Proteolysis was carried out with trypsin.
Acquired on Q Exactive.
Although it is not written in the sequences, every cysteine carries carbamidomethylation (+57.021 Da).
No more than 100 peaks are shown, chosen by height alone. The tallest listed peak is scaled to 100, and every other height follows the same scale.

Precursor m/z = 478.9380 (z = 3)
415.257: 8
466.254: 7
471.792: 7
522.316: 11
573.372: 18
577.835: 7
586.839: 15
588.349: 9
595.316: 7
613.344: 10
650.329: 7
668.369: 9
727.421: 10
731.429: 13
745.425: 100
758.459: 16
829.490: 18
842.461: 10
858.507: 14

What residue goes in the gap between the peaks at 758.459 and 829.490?
The residue mass of alanine (A) is 71.037, which matches the gap of 71.031.

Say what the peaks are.
471.792 (y(9)^2) | 522.316 (y(10)^2) | 577.835 (y(11)-18^2) | 586.839 (y(11)^2) | 588.349 (y(5)) | 668.369 (y(12)^2) | 758.459 (y(7)) | 829.490 (y(8))

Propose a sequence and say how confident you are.
VYETLAGIKVEGR (near certain, 99%)